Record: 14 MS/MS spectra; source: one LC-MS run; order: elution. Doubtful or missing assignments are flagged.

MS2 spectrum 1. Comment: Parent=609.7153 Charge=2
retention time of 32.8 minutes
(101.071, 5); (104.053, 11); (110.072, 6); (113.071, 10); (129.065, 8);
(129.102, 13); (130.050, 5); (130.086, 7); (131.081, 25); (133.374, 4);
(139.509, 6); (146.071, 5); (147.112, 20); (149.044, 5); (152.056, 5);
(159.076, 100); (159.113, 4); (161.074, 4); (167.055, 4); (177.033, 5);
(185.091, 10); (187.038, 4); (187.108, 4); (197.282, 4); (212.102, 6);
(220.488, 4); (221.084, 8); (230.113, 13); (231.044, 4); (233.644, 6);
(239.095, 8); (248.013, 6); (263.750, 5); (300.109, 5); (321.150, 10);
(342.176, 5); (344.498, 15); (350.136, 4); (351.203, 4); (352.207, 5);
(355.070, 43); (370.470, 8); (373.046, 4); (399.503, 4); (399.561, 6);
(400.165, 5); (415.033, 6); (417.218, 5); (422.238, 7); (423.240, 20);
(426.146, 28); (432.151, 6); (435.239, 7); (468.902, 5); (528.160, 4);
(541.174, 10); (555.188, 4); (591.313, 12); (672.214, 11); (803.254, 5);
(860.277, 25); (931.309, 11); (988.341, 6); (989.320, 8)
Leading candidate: TGAGMMDC[Glutathione]K
Confidence: 90%
Next best: nothing close
Molecular formula: C44H75N13O19S4
Backbone bonds with an ion: 4 of 8
Residues the ladder does not order: T1-G2, G4-D7
Fragment matches:
* 147.112 = y1 +K
* 555.188 = y2 +C[Glutathione]
* 989.320 = y6
* 159.076 = b2 +TG
* 230.113 = b3 +A
* 129.102 = y1-H2O
* 130.086 = y1-NH3
* 212.102 = b3-H2O
* 400.165 = b5-H2O
* 131.081 = a2
* 104.053 = immonium M

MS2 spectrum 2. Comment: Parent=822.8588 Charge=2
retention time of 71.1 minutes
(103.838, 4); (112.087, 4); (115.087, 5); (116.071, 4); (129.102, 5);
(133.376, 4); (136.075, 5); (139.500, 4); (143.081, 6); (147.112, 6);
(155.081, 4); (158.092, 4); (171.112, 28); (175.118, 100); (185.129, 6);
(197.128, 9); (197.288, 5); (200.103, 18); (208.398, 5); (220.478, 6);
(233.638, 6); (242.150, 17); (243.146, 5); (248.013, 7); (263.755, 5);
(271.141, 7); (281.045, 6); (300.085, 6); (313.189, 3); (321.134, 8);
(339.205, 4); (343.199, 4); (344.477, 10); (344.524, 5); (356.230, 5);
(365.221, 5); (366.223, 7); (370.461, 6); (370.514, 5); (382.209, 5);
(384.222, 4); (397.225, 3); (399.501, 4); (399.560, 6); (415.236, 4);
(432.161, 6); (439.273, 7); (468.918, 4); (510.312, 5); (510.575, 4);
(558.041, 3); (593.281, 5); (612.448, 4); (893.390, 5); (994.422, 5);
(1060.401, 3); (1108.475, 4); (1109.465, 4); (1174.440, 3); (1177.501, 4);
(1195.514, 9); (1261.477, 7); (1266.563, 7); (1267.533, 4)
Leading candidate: IGAAASNTNADW[Dioxidation]YCR
Confidence: 45%
Next best: IGAAASNTNADWYC[Dioxidation]R, 35%; something unlisted, 20%
These differ only in where the modification sits.
Fragment matches for the leading candidate:
* 175.118 = y1 +R
* 1060.401 = y8
* 1174.440 = y9 +N
* 1261.477 = y10 +S
* 171.112 = b2 +IG
* 242.150 = b3 +A
* 313.189 = b4 +A
* 384.222 = b5 +A
* 158.092 = y1-NH3
* 356.230 = a5
* 200.103 = internal GAA
* 271.141 = internal GAAA
* 112.087 = immonium R-NH3
* 136.075 = immonium Y

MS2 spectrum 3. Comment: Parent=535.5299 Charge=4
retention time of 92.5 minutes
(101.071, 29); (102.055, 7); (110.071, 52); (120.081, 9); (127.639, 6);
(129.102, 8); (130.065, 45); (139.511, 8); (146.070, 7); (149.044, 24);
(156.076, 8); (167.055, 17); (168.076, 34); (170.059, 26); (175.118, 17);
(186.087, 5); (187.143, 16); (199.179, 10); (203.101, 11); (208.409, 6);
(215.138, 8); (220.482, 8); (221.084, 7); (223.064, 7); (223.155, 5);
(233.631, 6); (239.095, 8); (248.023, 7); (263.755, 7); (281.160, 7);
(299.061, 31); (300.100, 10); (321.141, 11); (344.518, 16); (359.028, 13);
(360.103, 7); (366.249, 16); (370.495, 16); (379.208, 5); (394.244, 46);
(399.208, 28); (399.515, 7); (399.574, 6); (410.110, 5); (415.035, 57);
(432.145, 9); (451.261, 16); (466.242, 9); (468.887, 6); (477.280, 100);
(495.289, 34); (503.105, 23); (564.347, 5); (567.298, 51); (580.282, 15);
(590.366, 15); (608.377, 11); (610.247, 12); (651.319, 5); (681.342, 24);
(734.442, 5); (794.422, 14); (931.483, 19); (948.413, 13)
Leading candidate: QGLIT[Dehydrated]LQDDELHINPAHSR
Confidence: 70%
Next best: QGLITLQD[Dehydrated]DELHINPAHSR, 10%; QGLITLQDD[Dehydrated]ELHINPAHSR, 10%; something unlisted, 10%
These differ only in where the modification sits.
Fragment matches for the leading candidate:
* 175.118 = y1 +R
* 399.208 = y3 +HS
* 567.298 = y5 +PA
* 681.342 = y6 +N
* 794.422 = y7 +I
* 931.483 = y8 +H
* 466.242 = y8^2
* 186.087 = b2 +QG
* 495.289 = b5 +LIT[Dehydrated]
* 608.377 = b6 +L
* 168.076 = b2-H2O
* 281.160 = b3-H2O
* 394.244 = b4-H2O
* 477.280 = b5-H2O
* 590.366 = b6-H2O
* 101.071 = a1
* 360.103 = internal DDE
* 102.055 = immonium E
* 110.071 = immonium H

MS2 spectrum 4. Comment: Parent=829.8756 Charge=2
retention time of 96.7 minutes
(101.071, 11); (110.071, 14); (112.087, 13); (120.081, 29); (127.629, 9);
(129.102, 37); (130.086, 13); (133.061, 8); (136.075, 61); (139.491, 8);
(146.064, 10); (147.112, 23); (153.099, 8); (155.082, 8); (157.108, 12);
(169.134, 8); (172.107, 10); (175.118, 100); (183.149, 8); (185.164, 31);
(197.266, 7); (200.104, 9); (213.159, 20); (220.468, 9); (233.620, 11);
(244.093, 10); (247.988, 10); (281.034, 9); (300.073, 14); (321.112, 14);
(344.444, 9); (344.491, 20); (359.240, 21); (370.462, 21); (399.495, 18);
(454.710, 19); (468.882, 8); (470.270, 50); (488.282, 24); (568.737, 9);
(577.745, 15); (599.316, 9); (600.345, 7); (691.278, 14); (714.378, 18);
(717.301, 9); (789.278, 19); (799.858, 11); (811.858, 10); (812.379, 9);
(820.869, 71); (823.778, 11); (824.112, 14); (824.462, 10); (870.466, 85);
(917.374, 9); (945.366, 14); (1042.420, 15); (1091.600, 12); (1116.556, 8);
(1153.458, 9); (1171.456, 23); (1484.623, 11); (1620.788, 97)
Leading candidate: VLYEMDGVPEELAR with a calcium ion in place of two protons (+37.947 Da) (unlocalised)
Confidence: 90%
Next best: nothing close
Fragment matches:
* 175.118 = y1 +R
* 359.240 = y3 +LA
* 488.282 = y4 +E
* 714.378 = y6 +PE
* 870.466 = y8 +GV
* 213.159 = b2 +VL
* 789.278 = b6
* 945.366 = b8 +GV
* 1042.420 = b9 +P
* 1171.456 = b10 +E
* 1484.623 = b13 +ELA
* 157.108 = y1-H2O
* 470.270 = y4-H2O
* 599.316 = y5-H2O
* 1153.458 = b10-H2O
* 185.164 = a2
* 917.374 = a8
* 820.869 = p-H2O^2
* 112.087 = immonium R-NH3
* 136.075 = immonium Y

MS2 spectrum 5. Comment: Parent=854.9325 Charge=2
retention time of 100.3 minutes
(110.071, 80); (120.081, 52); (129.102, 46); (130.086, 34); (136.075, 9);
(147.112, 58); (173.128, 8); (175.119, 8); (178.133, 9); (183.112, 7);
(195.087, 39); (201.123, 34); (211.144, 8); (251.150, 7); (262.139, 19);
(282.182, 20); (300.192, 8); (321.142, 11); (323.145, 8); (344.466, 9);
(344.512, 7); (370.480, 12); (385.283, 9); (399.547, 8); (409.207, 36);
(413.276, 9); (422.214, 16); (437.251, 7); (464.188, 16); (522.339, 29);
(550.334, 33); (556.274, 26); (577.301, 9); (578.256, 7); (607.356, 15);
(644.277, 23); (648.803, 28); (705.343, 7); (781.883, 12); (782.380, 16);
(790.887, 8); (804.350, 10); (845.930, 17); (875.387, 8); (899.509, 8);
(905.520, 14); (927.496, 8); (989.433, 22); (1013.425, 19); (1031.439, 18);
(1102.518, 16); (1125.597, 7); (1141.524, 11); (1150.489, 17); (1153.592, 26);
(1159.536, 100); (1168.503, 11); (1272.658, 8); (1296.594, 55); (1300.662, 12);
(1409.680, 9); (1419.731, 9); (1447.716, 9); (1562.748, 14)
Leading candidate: LSVLHGINAPEFFDK plus a sodium ion in place of a proton (+21.982 Da), site not determined
Confidence: 90%
Next best: nothing close
Fragment matches:
* 147.112 = y1 +K
* 262.139 = y2 +D
* 409.207 = y3 +F
* 556.274 = y4 +F
* 804.350 = y6 +PE[Cation:Na]
* 875.387 = y7 +A
* 989.433 = y8 +N
* 1102.518 = y9 +I
* 1159.536 = y10 +G
* 1296.594 = y11 +H
* 648.803 = y11^2
* 1409.680 = y12 +L
* 705.343 = y12^2
* 201.123 = b2 +LS
* 300.192 = b3 +V
* 413.276 = b4 +L
* 550.334 = b5 +H
* 607.356 = b6 +G
* 905.520 = b9 +INA
* 1153.592 = b11 +PE[Cation:Na]
* 577.301 = b11^2
* 1300.662 = b12 +F
* 1447.716 = b13 +F
* 1562.748 = b14 +D
* 781.883 = b14^2
* 129.102 = y1-H2O
* 130.086 = y1-NH3
* 1141.524 = y10-H2O
* 183.112 = b2-H2O
* 282.182 = b3-H2O
* 173.128 = a2
* 385.283 = a4
* 522.339 = a5
* 1125.597 = a11
* 1419.731 = a13
* 845.930 = p-H2O^2
* 195.087 = internal HG
* 251.150 = internal LH
* 422.214 = internal HGIN
* 437.251 = internal SVLH
* 110.071 = immonium H
* 120.081 = immonium F
* 782.380 = b14^2 13C

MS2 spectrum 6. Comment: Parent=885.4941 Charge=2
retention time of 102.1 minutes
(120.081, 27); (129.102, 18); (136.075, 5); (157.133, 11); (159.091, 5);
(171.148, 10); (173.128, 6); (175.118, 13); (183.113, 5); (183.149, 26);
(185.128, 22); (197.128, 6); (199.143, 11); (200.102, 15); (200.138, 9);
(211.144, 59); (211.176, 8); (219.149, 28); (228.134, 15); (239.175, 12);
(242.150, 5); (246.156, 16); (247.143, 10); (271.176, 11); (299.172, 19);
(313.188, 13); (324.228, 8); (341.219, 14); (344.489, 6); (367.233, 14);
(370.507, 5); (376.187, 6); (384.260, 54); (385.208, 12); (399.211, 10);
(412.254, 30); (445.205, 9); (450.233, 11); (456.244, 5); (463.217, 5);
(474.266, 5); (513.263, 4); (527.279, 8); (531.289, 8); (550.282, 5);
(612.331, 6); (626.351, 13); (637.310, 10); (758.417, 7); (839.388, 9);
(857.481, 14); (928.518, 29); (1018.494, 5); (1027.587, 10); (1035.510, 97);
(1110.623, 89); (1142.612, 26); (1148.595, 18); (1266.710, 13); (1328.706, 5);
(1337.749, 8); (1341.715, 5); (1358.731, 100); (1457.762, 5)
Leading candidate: IAAGVPIIPVCVSTTSNK
Confidence: 90%
Next best: nothing close
Molecular formula: C78H136N20O24S
Backbone bonds with an ion: 8 of 17
Cleavage: one end was not made by the enzyme
Residues the ladder does not order: I1-A2, A3-G4, P6-I7, P9-V10, C11-V12, T14-K18
Fragment matches:
* 550.282 = y5
* 637.310 = y6 +S
* 839.388 = y8 +CV
* 1035.510 = y10 +PV
* 1148.595 = y11 +I
* 1358.731 = y13 +PI
* 185.128 = b2 +IA
* 313.188 = b4 +AG
* 412.254 = b5 +V
* 129.102 = y1-H2O
* 1018.494 = y10-NH3
* 1341.715 = y13-NH3
* 157.133 = a2
* 384.260 = a5
* 200.102 = internal AAG
* 228.134 = internal AGV
* 299.172 = internal AAGV
* 324.228 = internal PII
* 367.233 = internal GVPI

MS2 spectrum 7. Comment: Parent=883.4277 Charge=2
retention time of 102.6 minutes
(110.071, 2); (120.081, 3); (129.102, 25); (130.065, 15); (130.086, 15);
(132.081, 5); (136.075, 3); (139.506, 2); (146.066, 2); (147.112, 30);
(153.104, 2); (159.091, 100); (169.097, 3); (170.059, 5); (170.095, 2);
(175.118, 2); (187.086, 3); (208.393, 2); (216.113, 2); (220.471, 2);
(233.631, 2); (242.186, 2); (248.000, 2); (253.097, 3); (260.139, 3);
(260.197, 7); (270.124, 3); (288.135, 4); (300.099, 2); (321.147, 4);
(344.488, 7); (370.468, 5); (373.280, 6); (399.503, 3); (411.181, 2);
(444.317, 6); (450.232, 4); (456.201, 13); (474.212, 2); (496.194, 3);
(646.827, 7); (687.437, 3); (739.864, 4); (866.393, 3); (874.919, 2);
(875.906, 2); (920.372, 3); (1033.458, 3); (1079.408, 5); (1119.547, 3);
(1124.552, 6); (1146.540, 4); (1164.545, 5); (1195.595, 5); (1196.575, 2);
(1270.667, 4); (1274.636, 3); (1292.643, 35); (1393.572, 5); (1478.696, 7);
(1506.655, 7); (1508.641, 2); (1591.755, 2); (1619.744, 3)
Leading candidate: WTWPAGENDGSVALLK and a sodium ion in place of a proton (+21.982 Da), position not fixed by the fragments
Confidence: 90%
Next best: nothing close
Fragment matches:
* 147.112 = y1 +K
* 260.197 = y2 +L
* 373.280 = y3 +L
* 444.317 = y4 +A
* 687.437 = y7 +GSV
* 1124.552 = y11
* 1195.595 = y12 +A
* 1292.643 = y13 +P
* 646.827 = y13^2
* 739.864 = y14^2 +W
* 288.135 = b2 +WT
* 474.212 = b3 +W
* 1079.408 = b9
* 1393.572 = b13
* 1506.655 = b14 +L
* 1619.744 = b15 +L
* 129.102 = y1-H2O
* 130.086 = y1-NH3
* 242.186 = y2-H2O
* 1274.636 = y13-H2O
* 270.124 = b2-H2O
* 456.201 = b3-H2O
* 260.139 = a2
* 1591.755 = a15
* 874.919 = p-NH3^2
* 169.097 = internal PA
* 159.091 = immonium W

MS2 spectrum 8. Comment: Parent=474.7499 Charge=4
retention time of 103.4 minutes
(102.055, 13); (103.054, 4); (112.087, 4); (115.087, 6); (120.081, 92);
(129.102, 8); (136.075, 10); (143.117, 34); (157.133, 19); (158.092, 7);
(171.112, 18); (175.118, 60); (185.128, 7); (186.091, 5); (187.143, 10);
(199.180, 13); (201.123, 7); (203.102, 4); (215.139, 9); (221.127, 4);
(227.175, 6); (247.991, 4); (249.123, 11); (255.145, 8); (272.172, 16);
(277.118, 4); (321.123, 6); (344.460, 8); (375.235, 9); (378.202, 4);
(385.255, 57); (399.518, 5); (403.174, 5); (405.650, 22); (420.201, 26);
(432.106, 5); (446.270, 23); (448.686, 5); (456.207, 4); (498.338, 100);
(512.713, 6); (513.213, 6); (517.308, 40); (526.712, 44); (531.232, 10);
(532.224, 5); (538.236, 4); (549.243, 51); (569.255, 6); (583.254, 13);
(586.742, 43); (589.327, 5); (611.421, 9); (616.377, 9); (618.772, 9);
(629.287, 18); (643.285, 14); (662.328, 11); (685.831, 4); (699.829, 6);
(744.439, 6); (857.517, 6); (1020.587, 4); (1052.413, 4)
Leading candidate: FEVEKDTIGDIIILPR and a calcium ion in place of two protons (+37.947 Da), position not fixed by the fragments
Confidence: 40%
Next best: something unlisted, 60%
Fragment matches:
* 175.118 = y1 +R
* 272.172 = y2 +P
* 385.255 = y3 +L
* 498.338 = y4 +I
* 611.421 = y5 +I
* 277.118 = b2 +FE
* 586.742 = b10^2
* 643.285 = b11^2 +I
* 699.829 = b12^2 +I
* 158.092 = y1-NH3
* 255.145 = y2-NH3
* 249.123 = a2
* 143.117 = internal IG-CO
* 171.112 = internal IG
* 187.143 = internal TI-CO
* 199.180 = internal II-CO
* 215.139 = internal TI
* 227.175 = internal II
* 102.055 = immonium E
* 112.087 = immonium R-NH3
* 120.081 = immonium F

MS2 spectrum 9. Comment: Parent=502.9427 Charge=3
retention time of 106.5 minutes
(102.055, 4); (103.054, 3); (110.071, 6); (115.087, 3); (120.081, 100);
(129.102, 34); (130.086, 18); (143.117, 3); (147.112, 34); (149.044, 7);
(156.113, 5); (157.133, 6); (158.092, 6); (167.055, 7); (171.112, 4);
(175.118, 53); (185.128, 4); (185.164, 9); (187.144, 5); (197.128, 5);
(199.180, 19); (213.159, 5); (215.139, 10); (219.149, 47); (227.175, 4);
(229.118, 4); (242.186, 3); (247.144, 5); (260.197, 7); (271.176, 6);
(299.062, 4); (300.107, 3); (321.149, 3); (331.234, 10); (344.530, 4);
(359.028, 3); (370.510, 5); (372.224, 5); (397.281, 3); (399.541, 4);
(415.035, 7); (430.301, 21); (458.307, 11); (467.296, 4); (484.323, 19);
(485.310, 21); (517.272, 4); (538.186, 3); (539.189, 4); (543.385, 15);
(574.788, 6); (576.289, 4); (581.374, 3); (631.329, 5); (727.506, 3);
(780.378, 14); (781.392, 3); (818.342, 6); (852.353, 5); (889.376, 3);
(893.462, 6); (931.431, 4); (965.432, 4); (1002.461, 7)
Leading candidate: LKENLEALLVALK with an iron(III) ion in place of three protons (+52.911 Da) (unlocalised)
Confidence: 90%
Next best: nothing close
Fragment matches:
* 147.112 = y1 +K
* 260.197 = y2 +L
* 331.234 = y3 +A
* 430.301 = y4 +V
* 543.385 = y5 +L
* 727.506 = y7 +AL
* 242.186 = b2 +LK
* 538.186 = b4 +E[Cation:Fe]N
* 129.102 = y1-H2O
* 130.086 = y1-NH3
* 102.055 = immonium E

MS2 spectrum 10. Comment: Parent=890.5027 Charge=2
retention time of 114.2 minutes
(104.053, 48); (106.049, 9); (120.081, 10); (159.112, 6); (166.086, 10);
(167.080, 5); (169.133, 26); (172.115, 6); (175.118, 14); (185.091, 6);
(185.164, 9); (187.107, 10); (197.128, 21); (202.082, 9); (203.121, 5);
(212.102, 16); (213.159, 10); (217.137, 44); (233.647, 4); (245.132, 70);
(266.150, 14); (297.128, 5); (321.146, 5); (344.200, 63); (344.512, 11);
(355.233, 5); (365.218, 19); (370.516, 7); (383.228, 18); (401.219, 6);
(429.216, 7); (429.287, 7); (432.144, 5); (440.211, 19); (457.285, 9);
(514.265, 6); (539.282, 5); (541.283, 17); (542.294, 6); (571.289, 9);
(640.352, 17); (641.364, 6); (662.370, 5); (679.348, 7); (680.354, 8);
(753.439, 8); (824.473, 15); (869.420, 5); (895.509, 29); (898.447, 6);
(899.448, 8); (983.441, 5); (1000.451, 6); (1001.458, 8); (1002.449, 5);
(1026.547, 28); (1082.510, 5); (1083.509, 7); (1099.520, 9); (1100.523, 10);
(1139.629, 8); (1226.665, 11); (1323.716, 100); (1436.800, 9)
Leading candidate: MLVLPSLMAAIVTQHR
Confidence: 99%
Next best: nothing close
Molecular formula: C79H138N22O20S2
Backbone bonds with an ion: 12 of 15
Cleavage: one end was not made by the enzyme
Residues the ladder does not order: M1-L2, T13-H15
Fragment matches:
* 175.118 = y1 +R
* 541.283 = y4 +TQH
* 640.352 = y5 +V
* 753.439 = y6 +I
* 824.473 = y7 +A
* 895.509 = y8 +A
* 1026.547 = y9 +M
* 1139.629 = y10 +L
* 1226.665 = y11 +S
* 1323.716 = y12 +P
* 662.370 = y12^2
* 1436.800 = y13 +L
* 245.132 = b2 +ML
* 344.200 = b3 +V
* 457.285 = b4 +L
* 641.364 = b6 +PS
* 217.137 = a2
* 429.287 = a4
* 167.080 = internal PS-H2O
* 185.091 = internal PS
* 185.164 = internal LV-CO
* 213.159 = internal LV
* 355.233 = internal AAIV
* 429.216 = internal PSLM
* 571.289 = internal PSLMAA
* 104.053 = immonium M

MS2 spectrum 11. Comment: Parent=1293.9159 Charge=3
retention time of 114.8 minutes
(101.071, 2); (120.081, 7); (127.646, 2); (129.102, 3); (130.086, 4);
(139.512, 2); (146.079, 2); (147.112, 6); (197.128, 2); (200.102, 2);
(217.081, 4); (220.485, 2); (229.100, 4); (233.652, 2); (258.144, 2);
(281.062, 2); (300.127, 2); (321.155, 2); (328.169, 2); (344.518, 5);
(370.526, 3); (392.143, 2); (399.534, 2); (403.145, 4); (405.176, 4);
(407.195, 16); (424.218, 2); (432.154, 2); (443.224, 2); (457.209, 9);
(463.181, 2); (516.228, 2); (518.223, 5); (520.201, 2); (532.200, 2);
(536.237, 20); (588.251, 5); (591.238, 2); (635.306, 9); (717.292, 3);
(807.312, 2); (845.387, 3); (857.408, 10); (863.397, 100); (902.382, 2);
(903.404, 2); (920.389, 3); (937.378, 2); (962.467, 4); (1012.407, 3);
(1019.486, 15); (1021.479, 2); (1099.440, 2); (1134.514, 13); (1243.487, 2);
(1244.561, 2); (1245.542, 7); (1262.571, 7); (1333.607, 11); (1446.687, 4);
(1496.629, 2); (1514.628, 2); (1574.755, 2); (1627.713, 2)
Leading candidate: ITEC[Glutathione]LFSGSLSALSEADFEQLAQDGVPMVEMEK
Confidence: 80%
Next best: something unlisted, 20%
Fragment matches:
* 147.112 = y1 +K
* 407.195 = y3 +ME
* 536.237 = y4 +E
* 635.306 = y5 +V
* 863.397 = y7 +PM
* 962.467 = y8 +V
* 1019.486 = y9 +G
* 1134.514 = y10 +D
* 1262.571 = y11 +Q
* 1333.607 = y12 +A
* 1446.687 = y13 +L
* 1574.755 = y14 +Q
* 1012.407 = b6
* 1099.440 = b7 +S
* 1243.487 = b9 +GS
* 1627.713 = b13
* 129.102 = y1-H2O
* 130.086 = y1-NH3
* 258.144 = y2-H2O
* 518.223 = y4-H2O
* 845.387 = y7-H2O
* 1244.561 = y11-H2O
* 1245.542 = y11-NH3
* 197.128 = b2-H2O
* 1496.629 = b12-H2O
* 200.102 = internal AQ
* 217.081 = internal SE
* 229.100 = internal PM
* 328.169 = internal VPM
* 392.143 = internal DFE
* 403.145 = internal SEAD
* 405.176 = internal FEQ
* 457.209 = internal PMVE
* 463.181 = internal EADF
* 520.201 = internal DFEQ
* 588.251 = internal PMVEM
* 717.292 = internal PMVEME
* 101.071 = immonium Q
* 120.081 = immonium F

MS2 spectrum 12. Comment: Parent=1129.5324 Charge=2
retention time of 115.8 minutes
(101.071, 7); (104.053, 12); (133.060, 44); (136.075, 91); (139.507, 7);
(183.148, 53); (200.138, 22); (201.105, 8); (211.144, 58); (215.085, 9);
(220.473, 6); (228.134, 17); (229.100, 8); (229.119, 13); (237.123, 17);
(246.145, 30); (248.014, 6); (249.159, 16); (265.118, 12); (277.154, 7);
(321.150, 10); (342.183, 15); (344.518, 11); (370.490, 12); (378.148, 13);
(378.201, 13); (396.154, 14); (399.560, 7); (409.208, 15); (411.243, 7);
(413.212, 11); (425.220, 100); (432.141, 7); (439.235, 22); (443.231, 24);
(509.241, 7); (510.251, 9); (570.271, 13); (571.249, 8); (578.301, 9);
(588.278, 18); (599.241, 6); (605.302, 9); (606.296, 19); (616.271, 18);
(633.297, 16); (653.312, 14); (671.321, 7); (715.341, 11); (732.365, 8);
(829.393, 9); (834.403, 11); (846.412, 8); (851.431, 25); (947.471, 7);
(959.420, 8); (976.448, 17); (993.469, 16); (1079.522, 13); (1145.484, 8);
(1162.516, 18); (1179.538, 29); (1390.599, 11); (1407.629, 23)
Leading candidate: NLGQGYVNFGEPMPLMTYLN
Confidence: 99%
Next best: nothing close
Molecular formula: C102H152N24O30S2
Backbone bonds with an ion: 12 of 19
Cleavage: one end was not made by the enzyme
Residues the ladder does not order: N1-L2, G3-Q4, G5-Y6, G10-E11, P12-M13, P14-M16
Fragment matches:
* 133.060 = y1 +N
* 246.145 = y2 +L
* 409.208 = y3 +Y
* 510.251 = y4 +T
* 851.431 = y7 +PLM
* 1079.522 = y9 +PM
* 228.134 = b2 +NL
* 413.212 = b4 +GQ
* 633.297 = b6 +GY
* 732.365 = b7 +V
* 846.412 = b8 +N
* 993.469 = b9 +F
* 1179.538 = b11 +GE
* 1407.629 = b13 +PM
* 229.119 = y2-NH3
* 834.403 = y7-NH3
* 616.271 = b6-NH3
* 715.341 = b7-NH3
* 976.448 = b9-NH3
* 1162.516 = b11-NH3
* 1390.599 = b13-NH3
* 200.138 = a2
* 605.302 = a6
* 183.148 = internal PL-CO
* 201.105 = internal PM-CO
* 211.144 = internal PL
* 229.100 = internal PM
* 237.123 = internal TY-CO
* 249.159 = internal YL-CO
* 265.118 = internal TY
* 277.154 = internal YL
* 342.183 = internal MPL
* 378.148 = internal MTY-H2O
* 378.201 = internal TYL
* 396.154 = internal MTY
* 439.235 = internal PMPL
* 443.231 = internal PLMT
* 509.241 = internal LMTY
* 606.296 = internal PLMTY
* 671.321 = internal PMPLMT
* 101.071 = immonium Q
* 104.053 = immonium M
* 136.075 = immonium Y

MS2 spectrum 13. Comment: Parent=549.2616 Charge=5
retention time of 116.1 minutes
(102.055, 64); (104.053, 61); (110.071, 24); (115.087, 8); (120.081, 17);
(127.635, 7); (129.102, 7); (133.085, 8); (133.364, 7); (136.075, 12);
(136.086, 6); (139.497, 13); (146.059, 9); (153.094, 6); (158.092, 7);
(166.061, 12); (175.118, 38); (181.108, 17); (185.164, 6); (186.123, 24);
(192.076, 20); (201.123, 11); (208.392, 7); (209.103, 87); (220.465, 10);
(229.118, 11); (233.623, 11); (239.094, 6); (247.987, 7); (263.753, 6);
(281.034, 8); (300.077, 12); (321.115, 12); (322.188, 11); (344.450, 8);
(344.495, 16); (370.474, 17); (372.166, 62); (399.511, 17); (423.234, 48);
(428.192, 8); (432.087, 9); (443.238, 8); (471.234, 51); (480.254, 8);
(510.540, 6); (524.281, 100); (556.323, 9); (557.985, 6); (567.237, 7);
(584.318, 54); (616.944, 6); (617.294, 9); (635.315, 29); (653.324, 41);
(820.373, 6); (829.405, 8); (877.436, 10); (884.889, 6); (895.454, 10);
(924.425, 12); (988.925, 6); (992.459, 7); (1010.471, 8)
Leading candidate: AHYVLMNVEAPQEVIDELETTFR and a calcium ion in place of two protons (+37.947 Da), position not fixed by the fragments
Confidence: 90%
Next best: nothing close
Fragment matches:
* 175.118 = y1 +R
* 322.188 = y2 +F
* 423.234 = y3 +T
* 524.281 = y4 +T
* 653.324 = y5 +E
* 895.454 = y7 +EL
* 1010.471 = y8 +D
* 209.103 = b2 +AH
* 372.166 = b3 +Y
* 471.234 = b4 +V
* 584.318 = b5 +L
* 829.405 = b7 +MN
* 924.425 = b16^2
* 988.925 = b17^2 +E
* 158.092 = y1-NH3
* 635.315 = y5-H2O
* 877.436 = y7-H2O
* 992.459 = y8-H2O
* 181.108 = a2
* 443.238 = a4
* 556.323 = a5
* 201.123 = internal VE-CO
* 229.118 = internal VE
* 102.055 = immonium E
* 104.053 = immonium M
* 110.071 = immonium H
* 120.081 = immonium F
* 136.075 = immonium Y

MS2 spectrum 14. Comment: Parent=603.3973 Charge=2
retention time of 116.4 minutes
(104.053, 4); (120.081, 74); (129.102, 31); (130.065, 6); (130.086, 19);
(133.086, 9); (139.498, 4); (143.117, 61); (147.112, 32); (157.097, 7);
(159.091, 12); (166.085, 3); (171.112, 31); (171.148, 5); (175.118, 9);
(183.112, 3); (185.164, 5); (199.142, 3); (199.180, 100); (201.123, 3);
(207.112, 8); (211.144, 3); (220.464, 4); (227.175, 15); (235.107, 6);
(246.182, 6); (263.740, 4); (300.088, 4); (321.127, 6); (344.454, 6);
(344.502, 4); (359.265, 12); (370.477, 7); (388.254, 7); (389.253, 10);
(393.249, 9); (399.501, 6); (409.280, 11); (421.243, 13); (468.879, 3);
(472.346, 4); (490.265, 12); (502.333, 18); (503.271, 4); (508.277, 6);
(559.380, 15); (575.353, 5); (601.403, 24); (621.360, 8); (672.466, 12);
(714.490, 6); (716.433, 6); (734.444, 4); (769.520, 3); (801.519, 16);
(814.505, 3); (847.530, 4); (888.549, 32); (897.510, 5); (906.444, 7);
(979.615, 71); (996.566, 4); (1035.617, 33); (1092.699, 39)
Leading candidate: LLN[Ammonia-loss]LPLSILVK
Confidence: 70%
Next best: something unlisted, 30%
Fragment matches:
* 147.112 = y1 +K
* 246.182 = y2 +V
* 359.265 = y3 +L
* 472.346 = y4 +I
* 559.380 = y5 +S
* 672.466 = y6 +L
* 769.520 = y7 +P
* 979.615 = y9 +N[Ammonia-loss]L
* 1092.699 = y10 +L
* 227.175 = b2 +LL
* 734.444 = b7
* 847.530 = b8 +I
* 129.102 = y1-H2O
* 130.086 = y1-NH3
* 716.433 = b7-H2O
* 199.180 = a2
* 421.243 = internal LN[Ammonia-loss]LP

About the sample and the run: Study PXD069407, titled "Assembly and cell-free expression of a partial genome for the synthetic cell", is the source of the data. Sample conditions: material: cell-free expression reaction (PURE system); time: 16 h at 37 °C; extract: tryptic digest. Cleaved with trypsin. Acquisition instrument: Q Exactive.